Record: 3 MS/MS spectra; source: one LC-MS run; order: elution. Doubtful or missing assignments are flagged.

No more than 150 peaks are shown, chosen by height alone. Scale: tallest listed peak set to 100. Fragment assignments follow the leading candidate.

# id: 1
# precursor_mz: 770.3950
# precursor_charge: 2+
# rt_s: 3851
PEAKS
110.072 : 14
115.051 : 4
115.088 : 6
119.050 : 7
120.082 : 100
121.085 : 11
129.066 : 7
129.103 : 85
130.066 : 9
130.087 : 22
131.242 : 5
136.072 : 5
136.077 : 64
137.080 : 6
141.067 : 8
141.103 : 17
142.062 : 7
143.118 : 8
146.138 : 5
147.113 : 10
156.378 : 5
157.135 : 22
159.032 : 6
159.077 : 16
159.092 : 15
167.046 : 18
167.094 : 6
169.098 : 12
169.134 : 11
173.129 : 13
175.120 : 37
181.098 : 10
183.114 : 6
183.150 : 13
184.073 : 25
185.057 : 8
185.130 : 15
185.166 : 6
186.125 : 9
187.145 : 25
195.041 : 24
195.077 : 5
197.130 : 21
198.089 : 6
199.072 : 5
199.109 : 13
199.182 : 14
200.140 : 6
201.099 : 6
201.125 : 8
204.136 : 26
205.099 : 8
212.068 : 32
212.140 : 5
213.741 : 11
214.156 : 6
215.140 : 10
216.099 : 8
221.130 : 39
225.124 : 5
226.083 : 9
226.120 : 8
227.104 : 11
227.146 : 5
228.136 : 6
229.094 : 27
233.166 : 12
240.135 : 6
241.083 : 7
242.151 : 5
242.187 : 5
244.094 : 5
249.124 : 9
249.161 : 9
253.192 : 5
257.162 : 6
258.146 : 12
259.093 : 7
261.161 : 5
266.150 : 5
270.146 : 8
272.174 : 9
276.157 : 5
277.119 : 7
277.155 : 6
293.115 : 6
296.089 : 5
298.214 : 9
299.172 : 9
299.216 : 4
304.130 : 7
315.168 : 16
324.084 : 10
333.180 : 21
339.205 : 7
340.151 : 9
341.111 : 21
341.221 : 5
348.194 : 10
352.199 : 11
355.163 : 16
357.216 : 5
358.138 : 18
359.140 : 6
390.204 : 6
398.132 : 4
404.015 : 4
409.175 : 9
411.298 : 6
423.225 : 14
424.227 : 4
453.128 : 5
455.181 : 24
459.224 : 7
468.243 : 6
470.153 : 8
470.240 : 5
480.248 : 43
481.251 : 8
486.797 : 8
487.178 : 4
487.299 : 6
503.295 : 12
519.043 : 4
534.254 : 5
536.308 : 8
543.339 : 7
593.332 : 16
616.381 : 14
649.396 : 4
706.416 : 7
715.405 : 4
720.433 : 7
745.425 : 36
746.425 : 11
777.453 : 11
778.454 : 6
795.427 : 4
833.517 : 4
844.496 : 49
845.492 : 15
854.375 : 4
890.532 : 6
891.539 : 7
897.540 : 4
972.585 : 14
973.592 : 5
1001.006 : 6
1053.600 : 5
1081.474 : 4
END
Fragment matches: 147.113: y1; 333.180: y2; 480.248: y3; 593.332: y4; 706.416: y5; 777.453: y6; 890.532: y7; 1053.600: y8; 229.094: b2; 358.138: b3; 487.178: b4; 129.103: y1-H2O; 130.087: y1-NH3; 315.168: y2-H2O; 212.068: b2-NH3; 341.111: b3-NH3; 470.153: b4-NH3; 201.099: a2; 298.214: internal-LAL; 348.194: internal-YLA; 411.298: internal-LALI; 120.082: immonium F; 136.077: immonium Y; 121.085: immonium F isotope; 137.080: immonium Y isotope; 299.216: internal-LAL isotope; 359.140: b3 isotope; 481.251: y3 isotope; 778.454: y6 isotope
Ranking: {"NNEEYLALIFE[+57.0215]K": 0.75, "none of these": 0.25}

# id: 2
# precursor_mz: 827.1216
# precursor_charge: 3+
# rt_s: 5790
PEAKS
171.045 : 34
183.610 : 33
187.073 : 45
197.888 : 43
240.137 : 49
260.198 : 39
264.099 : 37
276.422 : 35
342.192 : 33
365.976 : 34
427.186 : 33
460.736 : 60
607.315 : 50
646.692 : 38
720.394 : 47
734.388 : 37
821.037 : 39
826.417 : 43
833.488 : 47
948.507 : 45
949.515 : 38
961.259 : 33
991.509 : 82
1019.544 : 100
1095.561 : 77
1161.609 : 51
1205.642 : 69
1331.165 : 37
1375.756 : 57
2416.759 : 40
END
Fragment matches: 260.198: y2; 607.315: y5; 720.394: y6; 833.488: y7; 948.507: y8; 1019.544: y9; 1205.642: y11; 1375.756: y13; 734.388: b6; 460.736: b7²⁺; 991.509: b8; 1161.609: b10; 187.073: internal-AD; 949.515: y8 isotope
Ranking: {"[+57.0215]-LKGYTNWAIGLSVADLIESMLK": 0.60, "LK[+57.0215]GYTNWAIGLSVADLIESMLK": 0.10, "none of these": 0.30}
The site of the modification is ambiguous.

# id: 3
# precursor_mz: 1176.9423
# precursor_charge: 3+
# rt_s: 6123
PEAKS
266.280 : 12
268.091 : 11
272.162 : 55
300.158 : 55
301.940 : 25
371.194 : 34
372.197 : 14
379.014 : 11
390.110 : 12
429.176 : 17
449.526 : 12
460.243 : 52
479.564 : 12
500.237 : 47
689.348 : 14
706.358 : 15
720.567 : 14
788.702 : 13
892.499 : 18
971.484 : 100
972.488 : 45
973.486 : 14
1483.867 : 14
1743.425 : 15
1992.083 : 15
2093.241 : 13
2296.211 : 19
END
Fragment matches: 460.243: y4; 689.348: y6; 971.484: y9; 300.158: b2; 371.194: b3; 500.237: b4; 272.162: a2; 390.110: internal-C[+57.0215]ND; 372.197: b3 isotope; 972.488: y9 isotope; 973.486: y9 2nd isotope
Ranking: {"[+57.0215]-IEAELQDIC[+57.0215]NDVLELLDKYLIPNATQPESK": 0.35, "none of these": 0.65}

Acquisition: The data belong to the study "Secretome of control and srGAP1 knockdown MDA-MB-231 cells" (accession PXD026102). The sample was obtained from Homo sapiens. Sample details: strain: MDA-MB-231; material: conditioned medium (secretome); health: breast cancer; time: 48 h conditioning. The enzyme used for digestion was trypsin. Acquired on Q Exactive HF.